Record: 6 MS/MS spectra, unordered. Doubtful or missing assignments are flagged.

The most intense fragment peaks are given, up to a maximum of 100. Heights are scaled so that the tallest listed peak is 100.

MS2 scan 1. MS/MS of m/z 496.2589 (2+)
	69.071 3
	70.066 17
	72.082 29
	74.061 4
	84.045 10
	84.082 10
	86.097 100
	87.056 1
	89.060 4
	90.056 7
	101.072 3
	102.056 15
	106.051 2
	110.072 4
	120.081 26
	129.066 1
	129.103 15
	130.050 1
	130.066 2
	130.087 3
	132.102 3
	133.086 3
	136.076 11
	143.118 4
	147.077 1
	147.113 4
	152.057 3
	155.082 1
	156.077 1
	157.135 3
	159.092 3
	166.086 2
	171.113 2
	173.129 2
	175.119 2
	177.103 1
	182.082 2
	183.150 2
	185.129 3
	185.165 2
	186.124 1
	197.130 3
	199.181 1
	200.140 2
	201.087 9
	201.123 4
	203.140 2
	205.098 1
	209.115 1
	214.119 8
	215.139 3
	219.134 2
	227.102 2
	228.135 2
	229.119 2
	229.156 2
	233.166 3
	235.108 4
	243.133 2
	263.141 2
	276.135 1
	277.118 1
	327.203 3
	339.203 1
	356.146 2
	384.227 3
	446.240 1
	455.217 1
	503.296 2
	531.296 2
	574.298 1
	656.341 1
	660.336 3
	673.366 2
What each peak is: L/I immonium = 86.097, V immonium = 72.082, F immonium = 120.081, E immonium = 102.056, a1 = 129.103, E-H2O immonium = 84.045, y2-H2O = 201.087, b2 = 214.119, y1 = 90.056, internal GL-CO = 143.118, b6 = 660.336, internal EL-CO = 215.139, b4 = 384.227, b3 = 327.203, internal EL = 243.133, a5 = 503.296, b5 = 531.296, internal GLG = 228.135, internal GL = 171.113, a2 = 186.124, internal GF = 205.098, internal GF-CO = 177.103, internal FE = 277.118
Candidate sequences:
* (+57.02)-VGLGFELEA - 0.65
* none of these - 0.35

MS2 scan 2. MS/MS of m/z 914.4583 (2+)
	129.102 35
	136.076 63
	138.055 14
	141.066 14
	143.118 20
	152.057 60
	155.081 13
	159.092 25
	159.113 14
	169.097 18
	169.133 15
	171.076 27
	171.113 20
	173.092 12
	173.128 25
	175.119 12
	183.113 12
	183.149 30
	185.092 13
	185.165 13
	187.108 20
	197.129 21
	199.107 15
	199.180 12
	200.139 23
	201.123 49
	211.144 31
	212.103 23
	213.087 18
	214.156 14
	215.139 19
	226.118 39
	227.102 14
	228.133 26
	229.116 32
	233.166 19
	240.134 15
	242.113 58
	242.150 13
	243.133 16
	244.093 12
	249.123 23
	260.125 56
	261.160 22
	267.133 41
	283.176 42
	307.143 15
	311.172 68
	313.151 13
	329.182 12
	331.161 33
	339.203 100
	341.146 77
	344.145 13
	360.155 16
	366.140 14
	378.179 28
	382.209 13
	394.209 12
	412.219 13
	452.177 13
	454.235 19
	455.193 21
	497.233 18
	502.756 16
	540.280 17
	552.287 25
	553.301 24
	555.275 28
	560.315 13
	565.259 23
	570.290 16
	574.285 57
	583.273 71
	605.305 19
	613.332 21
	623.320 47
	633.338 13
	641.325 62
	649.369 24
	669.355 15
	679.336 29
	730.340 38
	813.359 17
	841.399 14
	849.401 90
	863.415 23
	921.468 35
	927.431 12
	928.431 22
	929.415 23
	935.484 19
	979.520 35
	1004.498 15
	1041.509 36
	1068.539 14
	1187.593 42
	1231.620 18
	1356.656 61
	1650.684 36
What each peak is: y7 = 849.401, b8 = 641.325, b3-H2O = 242.113, b3 = 260.125, b8-H2O = 623.320, y10 = 1187.593, y2 = 267.133, b11 = 979.520, b4 = 331.161, b2-H2O = 171.076, y2-H2O = 249.123, a8 = 613.332, b4-H2O = 313.151
Candidate sequences:
* TSAAPGGVPLQPQDLEFT - 0.90

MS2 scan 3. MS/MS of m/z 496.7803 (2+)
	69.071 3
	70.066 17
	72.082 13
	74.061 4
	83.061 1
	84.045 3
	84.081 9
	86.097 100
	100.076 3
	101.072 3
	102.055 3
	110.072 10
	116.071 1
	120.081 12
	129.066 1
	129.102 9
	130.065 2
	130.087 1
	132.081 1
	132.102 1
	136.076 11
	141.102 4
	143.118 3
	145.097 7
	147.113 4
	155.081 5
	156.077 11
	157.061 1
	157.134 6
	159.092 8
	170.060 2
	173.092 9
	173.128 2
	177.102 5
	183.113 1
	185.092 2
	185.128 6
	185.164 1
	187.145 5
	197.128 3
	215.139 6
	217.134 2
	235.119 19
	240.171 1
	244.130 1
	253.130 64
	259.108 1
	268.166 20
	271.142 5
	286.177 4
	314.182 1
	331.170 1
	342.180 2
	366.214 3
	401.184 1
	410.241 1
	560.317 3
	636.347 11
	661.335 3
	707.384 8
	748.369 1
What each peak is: none made
Candidate sequences: no reliable match

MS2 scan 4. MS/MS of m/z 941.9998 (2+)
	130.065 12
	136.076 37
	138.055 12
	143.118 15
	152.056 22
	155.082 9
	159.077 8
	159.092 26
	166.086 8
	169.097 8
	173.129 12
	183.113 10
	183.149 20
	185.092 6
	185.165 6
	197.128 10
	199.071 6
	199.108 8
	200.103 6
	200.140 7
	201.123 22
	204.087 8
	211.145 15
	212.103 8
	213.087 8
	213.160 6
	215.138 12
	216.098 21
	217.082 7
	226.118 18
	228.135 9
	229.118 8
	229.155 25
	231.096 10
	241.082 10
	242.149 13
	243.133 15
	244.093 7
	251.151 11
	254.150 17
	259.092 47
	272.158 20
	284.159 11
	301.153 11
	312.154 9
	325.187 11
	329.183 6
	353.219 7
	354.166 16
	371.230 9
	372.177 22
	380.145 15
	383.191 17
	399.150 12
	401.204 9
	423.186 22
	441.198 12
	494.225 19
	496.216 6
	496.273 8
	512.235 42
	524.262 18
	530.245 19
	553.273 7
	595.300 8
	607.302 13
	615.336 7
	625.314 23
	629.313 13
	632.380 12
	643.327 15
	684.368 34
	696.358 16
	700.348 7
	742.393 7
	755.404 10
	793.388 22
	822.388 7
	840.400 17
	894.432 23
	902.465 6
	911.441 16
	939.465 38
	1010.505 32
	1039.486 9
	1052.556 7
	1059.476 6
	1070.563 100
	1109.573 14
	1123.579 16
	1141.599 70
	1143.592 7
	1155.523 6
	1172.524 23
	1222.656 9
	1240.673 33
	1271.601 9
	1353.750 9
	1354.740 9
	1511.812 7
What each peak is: y10 = 1070.563, y11 = 1141.599, b2 = 259.092, b5-H2O = 512.235, y6 = 684.368, y12 = 1240.673, b6-H2O = 625.314, b3 = 372.177, internal LSA = 272.158, b5 = 530.245, internal PAFAH = 524.262, internal LSA-H2O = 254.150, y11-H2O = 1123.579, b3-H2O = 354.166, b6 = 643.327, b4-H2O = 441.198, b2-H2O = 241.082, y7 = 755.404, a2 = 231.096, internal SALV = 371.230, y13 = 1353.750, internal ELSA = 401.204, y12-H2O = 1222.656, b7 = 742.393, y10-H2O = 1052.556, a6 = 615.336, y15 = 1511.812, y8 = 902.465, y2-H2O = 213.160
Candidate sequences:
* EELSALVAPAFAHTSQVL - 0.99

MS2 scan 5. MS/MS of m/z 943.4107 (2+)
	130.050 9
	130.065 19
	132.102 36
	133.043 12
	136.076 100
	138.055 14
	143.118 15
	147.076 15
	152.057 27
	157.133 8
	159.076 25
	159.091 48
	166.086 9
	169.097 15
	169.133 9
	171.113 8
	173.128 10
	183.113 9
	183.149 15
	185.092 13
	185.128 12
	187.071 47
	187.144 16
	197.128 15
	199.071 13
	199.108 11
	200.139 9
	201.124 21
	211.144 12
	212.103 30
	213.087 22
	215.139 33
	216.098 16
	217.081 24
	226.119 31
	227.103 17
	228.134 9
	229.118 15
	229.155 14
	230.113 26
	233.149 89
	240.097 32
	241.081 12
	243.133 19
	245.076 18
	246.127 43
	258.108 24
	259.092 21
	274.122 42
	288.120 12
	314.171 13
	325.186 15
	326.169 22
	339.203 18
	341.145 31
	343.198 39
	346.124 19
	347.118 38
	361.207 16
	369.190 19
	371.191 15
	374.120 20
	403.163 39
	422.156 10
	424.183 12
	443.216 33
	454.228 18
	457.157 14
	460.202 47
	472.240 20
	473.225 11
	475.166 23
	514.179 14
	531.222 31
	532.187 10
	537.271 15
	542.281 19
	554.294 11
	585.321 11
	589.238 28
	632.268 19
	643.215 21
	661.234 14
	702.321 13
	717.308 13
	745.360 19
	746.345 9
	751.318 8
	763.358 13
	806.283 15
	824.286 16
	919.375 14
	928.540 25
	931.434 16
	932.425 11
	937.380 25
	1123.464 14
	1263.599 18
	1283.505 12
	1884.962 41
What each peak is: Y immonium = 136.076, y2 = 233.149, W immonium = 159.091, b2 = 187.071, internal LWC(+57.02) = 460.202, y3-H2O = 343.198, internal C(+57.02)IE = 403.163, y1 = 132.102, y2-H2O = 215.139, internal C(+57.02)IEQ = 531.222, b8 = 937.380, a2 = 159.076, internal ETDE = 475.166, b6-H2O = 643.215, y4-H2O = 472.240, internal DEE = 374.120, y6-H2O = 745.360, internal ETD = 346.124, y7-H2O = 931.434, b7 = 824.286, y3 = 361.207, b7-H2O = 806.283, internal IEQ = 371.191, b6 = 661.234, b5-H2O = 514.179, b9 = 1123.464, b8-H2O = 919.375, y6 = 763.358, b10 = 1283.505, b3 = 288.120, C(cam) immonium = 133.043, y5-H2O = 585.321, y4-NH3 = 473.225, y7-NH3 = 932.425, b5 = 532.187, internal EEY = 422.156, y6-NH3 = 746.345
Candidate sequences:
* GETDEEYLWC(+57.02)IEQTL - 0.99

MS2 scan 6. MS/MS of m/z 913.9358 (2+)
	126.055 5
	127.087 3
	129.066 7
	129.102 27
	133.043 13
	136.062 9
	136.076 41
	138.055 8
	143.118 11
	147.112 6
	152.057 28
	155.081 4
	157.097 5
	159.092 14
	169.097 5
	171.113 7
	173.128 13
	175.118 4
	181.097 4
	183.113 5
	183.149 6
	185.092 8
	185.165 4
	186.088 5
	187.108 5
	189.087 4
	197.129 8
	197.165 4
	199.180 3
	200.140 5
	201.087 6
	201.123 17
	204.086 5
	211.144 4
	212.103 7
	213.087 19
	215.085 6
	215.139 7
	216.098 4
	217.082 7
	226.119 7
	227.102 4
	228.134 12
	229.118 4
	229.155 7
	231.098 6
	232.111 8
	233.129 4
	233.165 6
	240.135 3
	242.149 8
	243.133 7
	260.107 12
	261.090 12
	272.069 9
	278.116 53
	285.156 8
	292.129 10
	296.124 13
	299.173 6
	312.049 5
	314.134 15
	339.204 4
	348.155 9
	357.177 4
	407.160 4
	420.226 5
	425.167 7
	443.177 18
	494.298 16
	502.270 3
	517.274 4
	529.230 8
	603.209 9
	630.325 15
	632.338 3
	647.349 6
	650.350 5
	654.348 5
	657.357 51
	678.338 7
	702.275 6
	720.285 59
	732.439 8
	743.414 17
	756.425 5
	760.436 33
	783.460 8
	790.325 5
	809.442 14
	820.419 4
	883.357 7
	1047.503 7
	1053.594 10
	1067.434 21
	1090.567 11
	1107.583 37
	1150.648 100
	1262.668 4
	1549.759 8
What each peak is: y6 = 720.285, y2 = 278.116, Y immonium = 136.076, b9 = 1107.583, b6 = 760.436, y9 = 1067.434, internal PDTE = 443.177, b6-NH3 = 743.414, internal PDT = 314.134, b5-NH3 = 630.325, C(cam) immonium = 133.043, internal PDT-H2O = 296.124, y2-H2O = 260.107, b9-NH3 = 1090.567, internal PSY = 348.155, internal PDTEC(+57.02) = 603.209, b13 = 1549.759, a6 = 732.439, y7 = 883.357, b5 = 647.349, y6-H2O = 702.275, b3 = 420.226, y3 = 407.160
Candidate sequences:
* KYQLNLPSYPDTEC(+57.02)V - 0.99

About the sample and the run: The biological material was derived from Mus musculus. Islets (~100 per mouse) lysed in RIPA, ethanol-precipitated, reduced/alkylated (TCEP/CAA), trypsin digested; nanoLC on 50 cm C18 column, 180 min gradient, Q Exactive Plus, top-10 data-dependent HCD, triplicate injections. The digest was prepared with trypsin. These are deconvoluted peaks, so an ion of higher charge, the precursor included, can appear at its 1+ m/z.